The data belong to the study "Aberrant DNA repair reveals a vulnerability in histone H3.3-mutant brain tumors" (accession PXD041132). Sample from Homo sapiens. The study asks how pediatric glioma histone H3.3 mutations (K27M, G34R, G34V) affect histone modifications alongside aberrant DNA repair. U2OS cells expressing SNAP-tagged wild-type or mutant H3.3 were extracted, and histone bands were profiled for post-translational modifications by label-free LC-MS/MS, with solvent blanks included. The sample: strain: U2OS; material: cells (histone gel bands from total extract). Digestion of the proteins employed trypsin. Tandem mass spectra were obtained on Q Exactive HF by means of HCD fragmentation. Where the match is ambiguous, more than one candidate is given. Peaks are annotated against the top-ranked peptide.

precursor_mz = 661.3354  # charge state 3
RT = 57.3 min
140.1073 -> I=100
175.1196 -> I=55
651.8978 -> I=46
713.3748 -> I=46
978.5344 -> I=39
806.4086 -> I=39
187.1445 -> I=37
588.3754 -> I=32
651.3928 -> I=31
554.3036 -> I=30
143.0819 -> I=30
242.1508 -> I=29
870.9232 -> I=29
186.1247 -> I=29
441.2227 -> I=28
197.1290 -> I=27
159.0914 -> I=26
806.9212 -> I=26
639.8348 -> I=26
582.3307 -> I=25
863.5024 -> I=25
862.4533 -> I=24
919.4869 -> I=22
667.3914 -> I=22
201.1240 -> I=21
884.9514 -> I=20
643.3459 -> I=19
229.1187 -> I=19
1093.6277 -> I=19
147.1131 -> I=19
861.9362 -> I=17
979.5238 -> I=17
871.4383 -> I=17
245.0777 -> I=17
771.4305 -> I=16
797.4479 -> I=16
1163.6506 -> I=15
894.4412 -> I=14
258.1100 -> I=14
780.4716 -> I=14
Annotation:
b2 143.0819
y1 147.1131
imm(W) 159.0914
b3 242.1508
y10++ 582.3307
y5 588.3754
y11++ 639.8348
y12++ 713.3748
y13++ 806.4086
y14-H2O++ 861.9362
y7 863.5024
y14++ 870.9232
y8 978.5344
y10 1163.6506
Peptide: AAVEWFDGKDFQGSK(+56.03)LK
Certainty: more likely than not
Alternative assignments: AAVEWFDGKDFQGSKLK(+56.03) [less likely]
The peaks do not settle the modification site.
Protein's organism: Homo sapiens | Precursor neutral mass: 1980.984 Da